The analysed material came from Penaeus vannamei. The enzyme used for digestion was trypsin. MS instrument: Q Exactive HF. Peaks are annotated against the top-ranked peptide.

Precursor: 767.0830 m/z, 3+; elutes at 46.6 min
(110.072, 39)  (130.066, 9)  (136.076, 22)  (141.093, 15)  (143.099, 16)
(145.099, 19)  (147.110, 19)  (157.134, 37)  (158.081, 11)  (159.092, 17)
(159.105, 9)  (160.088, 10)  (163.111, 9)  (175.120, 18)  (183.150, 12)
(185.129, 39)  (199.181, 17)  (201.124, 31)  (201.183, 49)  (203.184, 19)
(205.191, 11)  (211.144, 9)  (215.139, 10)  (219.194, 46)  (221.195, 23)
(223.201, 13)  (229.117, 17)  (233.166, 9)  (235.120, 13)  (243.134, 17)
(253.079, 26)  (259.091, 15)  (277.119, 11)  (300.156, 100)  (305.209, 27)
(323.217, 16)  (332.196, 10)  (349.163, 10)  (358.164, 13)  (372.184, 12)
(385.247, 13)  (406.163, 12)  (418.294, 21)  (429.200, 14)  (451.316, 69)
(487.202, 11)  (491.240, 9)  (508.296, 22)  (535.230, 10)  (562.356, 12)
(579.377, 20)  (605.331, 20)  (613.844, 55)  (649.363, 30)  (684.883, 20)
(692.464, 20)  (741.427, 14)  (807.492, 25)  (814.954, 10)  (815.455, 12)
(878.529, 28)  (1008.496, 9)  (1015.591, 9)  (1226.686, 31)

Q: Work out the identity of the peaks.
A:
m/z 300.156: b3+
m/z 451.316: y1+
m/z 613.844: y8++
m/z 185.129: b2+
m/z 110.072: immonium H
m/z 157.134: a2+
m/z 201.124: int(DL-CO)
m/z 1226.686: y8+
m/z 649.363: y9++
m/z 878.529: y5+
m/z 807.492: y4+
m/z 508.296: y6++
m/z 692.464: y3+
m/z 579.377: y2+
m/z 684.883: y10++
m/z 605.331: y8-NH3++
m/z 229.117: int(DL)
m/z 243.134: int(LE)
m/z 259.091: int(EE)
m/z 429.200: int(ADLE)
m/z 741.427: y11++
m/z 358.164: int(DLE)
m/z 562.356: y2-NH3+
m/z 406.163: int(EEF)
m/z 815.455: y12++ M+1
m/z 277.119: int(EF)
m/z 487.202: int(DLEE)
m/z 814.954: y12++
m/z 535.230: int(PNHAD)
m/z 349.163: int(PNH)
m/z 332.196: int(FIA)
m/z 215.139: int(LE-CO)
m/z 1015.591: y6+

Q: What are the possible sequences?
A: LADLEEFIAAPNHADIQK(itraq8)
Certainty: 0.99
Also possible: none in contention

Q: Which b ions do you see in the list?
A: b2 and b3.

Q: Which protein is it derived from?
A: Clathrin heavy chain (A0A1B1LJC9), residues 1190 to 1207 (not unique: other genes encoding it, 1).

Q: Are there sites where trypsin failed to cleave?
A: Zero.